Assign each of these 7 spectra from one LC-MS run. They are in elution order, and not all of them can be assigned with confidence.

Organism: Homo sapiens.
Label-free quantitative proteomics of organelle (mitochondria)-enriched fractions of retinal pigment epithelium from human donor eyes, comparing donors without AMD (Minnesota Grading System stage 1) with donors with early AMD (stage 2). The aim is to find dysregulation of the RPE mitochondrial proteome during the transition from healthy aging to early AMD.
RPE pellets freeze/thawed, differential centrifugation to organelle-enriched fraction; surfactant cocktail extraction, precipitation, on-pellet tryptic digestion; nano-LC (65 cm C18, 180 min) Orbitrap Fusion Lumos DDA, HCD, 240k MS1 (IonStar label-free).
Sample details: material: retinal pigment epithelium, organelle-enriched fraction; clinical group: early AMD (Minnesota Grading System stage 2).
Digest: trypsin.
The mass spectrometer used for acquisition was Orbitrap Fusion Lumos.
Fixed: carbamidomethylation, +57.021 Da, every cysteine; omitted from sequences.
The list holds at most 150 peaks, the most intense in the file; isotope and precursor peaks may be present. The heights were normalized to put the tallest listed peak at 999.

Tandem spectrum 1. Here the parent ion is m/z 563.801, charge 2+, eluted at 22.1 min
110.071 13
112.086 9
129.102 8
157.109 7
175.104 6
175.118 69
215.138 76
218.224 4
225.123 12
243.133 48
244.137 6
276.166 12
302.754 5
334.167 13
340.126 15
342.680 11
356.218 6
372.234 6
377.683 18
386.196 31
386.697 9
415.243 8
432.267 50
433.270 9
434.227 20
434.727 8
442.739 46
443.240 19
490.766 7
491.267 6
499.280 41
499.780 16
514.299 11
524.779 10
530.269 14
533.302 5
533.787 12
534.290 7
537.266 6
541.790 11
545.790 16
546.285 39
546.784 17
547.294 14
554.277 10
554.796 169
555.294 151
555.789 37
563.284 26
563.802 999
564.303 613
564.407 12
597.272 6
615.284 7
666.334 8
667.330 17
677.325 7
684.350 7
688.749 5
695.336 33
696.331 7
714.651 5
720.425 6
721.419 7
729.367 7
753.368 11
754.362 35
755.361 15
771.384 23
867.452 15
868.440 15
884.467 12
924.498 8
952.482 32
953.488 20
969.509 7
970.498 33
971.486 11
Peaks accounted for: 175.118 (y1 +R), 432.267 (y3 +TR), 684.350 (y5 +HD), 342.680 (y5 2+), 771.384 (y6 +S), 386.196 (y6 2+), 884.467 (y7 +I), 442.739 (y7 2+), 499.280 (y8 2+ +I), 243.133 (b2 +EI), 356.218 (b3 +I), 695.336 (b6 +SHD), 952.482 (b8 +TR), 157.109 (y1-H2O), 415.243 (y3-NH3), 530.269 (y4-NH3), 667.330 (y5-NH3), 334.167 (y5-NH3 2+), 753.368 (y6-H2O), 754.362 (y6-NH3), 377.683 (y6-NH3 2+), 434.227 (y7-NH3 2+), 490.766 (y8-NH3 2+), 225.123 (b2-H2O), 677.325 (b6-H2O), 215.138 (a2), 554.796 (precursor-H2O 2+), 563.802 (precursor 2+), 340.126 (int(SHD)), 110.071 (Imm-H), 112.086 (Imm-R-NH3), 244.137 (b2 isotope), 386.697 (y6 2+ isotope), 433.270 (y3 isotope), 434.727 (y7-NH3 2+ isotope), 443.240 (y7 2+ isotope), 491.267 (y8-NH3 2+ isotope), 499.780 (y8 2+ isotope), 555.294 (precursor-H2O 2+ isotope), 564.303 (precursor 2+ isotope), 755.361 (y6-NH3 isotope), 953.488 (b8 isotope)
Proposed peptide: EIISHDTRR (very high)
Mods: none
Calculated mass: 1125.5891 Da
Bond coverage: 6 of 8
Source protein: NADH-cytochrome b5 reductase 3 (CYB5R3, P00387)
Protein positions: 51-59
Species: Homo sapiens

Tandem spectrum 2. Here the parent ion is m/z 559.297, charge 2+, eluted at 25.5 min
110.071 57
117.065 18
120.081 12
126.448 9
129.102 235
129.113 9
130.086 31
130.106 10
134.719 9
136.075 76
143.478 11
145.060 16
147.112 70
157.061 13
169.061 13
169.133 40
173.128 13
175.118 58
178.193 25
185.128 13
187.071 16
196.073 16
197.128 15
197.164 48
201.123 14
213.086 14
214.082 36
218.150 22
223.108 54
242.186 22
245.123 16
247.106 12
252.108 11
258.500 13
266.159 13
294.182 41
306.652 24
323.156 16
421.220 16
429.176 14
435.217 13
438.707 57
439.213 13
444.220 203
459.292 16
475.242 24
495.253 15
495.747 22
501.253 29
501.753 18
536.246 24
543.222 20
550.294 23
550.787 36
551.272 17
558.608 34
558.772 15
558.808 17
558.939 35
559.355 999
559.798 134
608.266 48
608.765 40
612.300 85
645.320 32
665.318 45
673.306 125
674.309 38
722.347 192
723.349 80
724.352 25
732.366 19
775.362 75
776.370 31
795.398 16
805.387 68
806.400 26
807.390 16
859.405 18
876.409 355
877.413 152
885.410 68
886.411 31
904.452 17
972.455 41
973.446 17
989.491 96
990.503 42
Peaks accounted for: 175.118 (y1 +R), 475.242 (y3 +NW), 612.300 (y4 +H), 306.652 (y4 2+), 775.362 (y5 +Y), 876.409 (y6 +T), 438.707 (y6 2+), 989.491 (y7 +I), 495.253 (y7 2+), 242.186 (b2 +KI), 972.455 (y7-NH3), 550.294 (precursor-H2O 2+), 550.787 (precursor-NH3 2+), 110.071 (Imm-H), 129.113 (Imm-R), 136.075 (Imm-Y), 439.213 (y6 2+ isotope), 776.370 (y5 isotope), 877.413 (y6 isotope), 990.503 (y7 isotope)
Proposed peptide: KITYHNWR (very high)
Mods: none
Calculated mass: 1116.5829 Da
Bond coverage: 6 of 7
Source protein: Rod cGMP-specific 3',5'-cyclic phosphodiesterase subunit alpha (PDE6A, P16499)
Protein positions: 555-562
Species: Homo sapiens
Likely also present: RYESHPVCADLQAK (3+), giving 147.112 (y1), 218.150 (y2), 459.292 (y4), 536.246 (b4), 673.306 (b5), 805.387 (y7), 904.452 (y8)

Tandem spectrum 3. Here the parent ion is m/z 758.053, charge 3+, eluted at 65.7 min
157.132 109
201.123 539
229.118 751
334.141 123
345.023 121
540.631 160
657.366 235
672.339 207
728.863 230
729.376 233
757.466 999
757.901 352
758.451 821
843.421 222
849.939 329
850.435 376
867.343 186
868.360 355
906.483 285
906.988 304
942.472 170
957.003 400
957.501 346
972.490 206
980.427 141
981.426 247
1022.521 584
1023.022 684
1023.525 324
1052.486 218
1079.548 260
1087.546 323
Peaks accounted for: 657.366 (y6), 843.421 (y8 +AD), 972.490 (y9 +E), 672.339 (y12 2+ +NEK), 728.863 (y13 2+ +L), 849.939 (y15 2+ +EI), 906.483 (y16 2+ +L), 957.003 (y17 2+ +T), 1022.521 (y18 2+ +M), 229.118 (b2 +VE), 942.472 (b16-NH3 2+), 201.123 (a2), 850.435 (y15 2+ isotope), 906.988 (y16 2+ isotope), 957.501 (y17 2+ isotope), 1023.022 (y18 2+ isotope), 1023.525 (y18 2+ 2nd isotope)
Proposed peptide: VEMTLEILNEKEADERPAGK (high)
Mods: none
Calculated mass: 2271.1417 Da
Bond coverage: 9 of 19
Source protein: Myoferlin (MYOF, Q9NZM1)
Protein positions: 1966-1985
Species: Homo sapiens

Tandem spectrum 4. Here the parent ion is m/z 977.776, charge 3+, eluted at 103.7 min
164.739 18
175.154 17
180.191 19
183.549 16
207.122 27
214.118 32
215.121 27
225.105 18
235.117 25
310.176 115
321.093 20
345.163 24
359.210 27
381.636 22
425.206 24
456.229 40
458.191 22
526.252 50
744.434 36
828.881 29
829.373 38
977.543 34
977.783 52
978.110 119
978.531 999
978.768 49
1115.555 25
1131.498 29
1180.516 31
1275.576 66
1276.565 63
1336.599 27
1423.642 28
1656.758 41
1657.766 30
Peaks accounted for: 310.176 (y2 +YK), 425.206 (y3 +D), 526.252 (y4 +T), 1180.516 (y20 2+), 1336.599 (y23 2+ +VNV), 359.210 (b3 +KMV), 1115.555 (b10), 1275.576 (b11 +C), 1656.758 (b14 +PHF), 828.881 (b14 2+), 456.229 (b4-NH3), 977.783 (precursor 3+), 214.118 (int(VN)), 345.163 (int(MVN)), 458.191 (int(NVED)), 978.110 (precursor 3+ isotope), 1657.766 (b14 isotope)
Proposed peptide: KMVNVEDVAECPHFSSFADELTDYK (high)
Mods: only the fixed ones
Calculated mass: 2930.3103 Da
Bond coverage: 9 of 24
Source protein: Rod cGMP-specific 3',5'-cyclic phosphodiesterase subunit beta (PDE6B, P35913)
Protein positions: 147-171
Species: Homo sapiens

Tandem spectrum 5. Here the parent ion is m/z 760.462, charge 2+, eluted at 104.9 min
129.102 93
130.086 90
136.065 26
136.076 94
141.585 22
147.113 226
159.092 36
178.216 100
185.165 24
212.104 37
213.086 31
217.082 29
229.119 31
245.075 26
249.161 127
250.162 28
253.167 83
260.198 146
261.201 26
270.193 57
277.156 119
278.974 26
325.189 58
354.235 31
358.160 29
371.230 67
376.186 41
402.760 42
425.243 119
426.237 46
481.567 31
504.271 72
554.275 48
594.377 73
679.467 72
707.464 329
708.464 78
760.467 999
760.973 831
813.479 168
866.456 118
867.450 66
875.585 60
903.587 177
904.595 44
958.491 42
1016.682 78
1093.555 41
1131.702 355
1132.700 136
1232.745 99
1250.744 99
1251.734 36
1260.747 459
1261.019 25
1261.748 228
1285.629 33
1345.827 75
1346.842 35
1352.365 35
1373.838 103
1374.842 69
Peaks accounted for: 147.113 (y1 +K), 260.198 (y2 +I), 504.271 (y4 +DE), 813.479 (y7 +PVL), 1250.744 (y11), 270.193 (b2 +LR), 594.377 (b5 +PNI), 707.464 (b6 +I), 354.235 (b6 2+), 402.760 (b7 2+ +P), 903.587 (b8 +V), 1016.682 (b9 +L), 1131.702 (b10 +D), 1260.747 (b11 +E), 1373.838 (b12 +I), 129.102 (y1-H2O), 130.086 (y1-NH3), 371.230 (y3-H2O), 1232.745 (y11-H2O), 253.167 (b2-NH3), 679.467 (a6), 875.585 (a8), 1345.827 (a12), 760.467 (precursor 2+), 212.104 (int(PN)), 229.119 (int(LD)), 325.189 (int(PNI)), 425.243 (int(PVLD)), 261.201 (y2 isotope), 708.464 (b6 isotope), 760.973 (precursor 2+ isotope), 904.595 (b8 isotope), 1132.700 (b10 isotope), 1261.748 (b11 isotope), 1374.842 (b12 isotope)
Proposed peptide: LRPNIIPVLDEIK (very high)
Mods: none
Calculated mass: 1518.9134 Da
Bond coverage: 9 of 12
Source protein: Prominin-1 (PROM1, O43490)
Protein positions: 245-257
Species: Homo sapiens

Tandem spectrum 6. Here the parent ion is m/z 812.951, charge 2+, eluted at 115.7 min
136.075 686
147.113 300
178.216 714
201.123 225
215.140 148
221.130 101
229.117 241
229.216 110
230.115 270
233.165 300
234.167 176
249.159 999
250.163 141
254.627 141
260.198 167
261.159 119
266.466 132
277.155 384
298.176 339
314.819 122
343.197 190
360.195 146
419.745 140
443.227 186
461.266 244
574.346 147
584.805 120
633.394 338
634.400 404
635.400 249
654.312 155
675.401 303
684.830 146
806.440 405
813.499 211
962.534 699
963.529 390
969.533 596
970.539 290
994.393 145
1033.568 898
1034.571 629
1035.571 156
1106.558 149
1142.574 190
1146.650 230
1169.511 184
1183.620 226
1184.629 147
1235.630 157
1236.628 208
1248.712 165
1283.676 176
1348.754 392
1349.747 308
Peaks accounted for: 147.113 (y1 +K), 461.266 (y4 +SQV), 574.346 (y5 +L), 675.401 (y6 +T), 806.440 (y7 +M), 962.534 (y9 +GV), 1033.568 (y10 +A), 1146.650 (y11 +I), 1348.754 (y13 +TT), 277.155 (b2 +YI), 360.195 (b3-H2O), 249.159 (a2), 201.123 (int(LS)), 215.140 (int(IT)), 343.197 (int(TIAG)), 136.075 (Imm-Y), 250.163 (a2 isotope), 963.529 (y9 isotope), 1034.571 (y10 isotope), 1035.571 (y10 2nd isotope), 1349.747 (y13 isotope)
Proposed peptide: YITTIAGVMTLSQVK (very high)
Mods: none
Calculated mass: 1623.8906 Da
Bond coverage: 9 of 14
Source protein: Tumor necrosis factor receptor superfamily member 6 (FAS, P25445)
Protein positions: 232-246
Species: Homo sapiens

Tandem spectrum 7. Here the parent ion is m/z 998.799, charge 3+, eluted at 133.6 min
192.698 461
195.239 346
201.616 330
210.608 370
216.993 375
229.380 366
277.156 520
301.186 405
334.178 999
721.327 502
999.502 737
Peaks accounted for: 301.186 (y3 +PGK), 721.327 (y6 +PYC), 277.156 (b2 +YL), 334.178 (b3 +G)
Proposed peptide: YLGIPGDKEYCISSDDLFSLPYCPGK (low)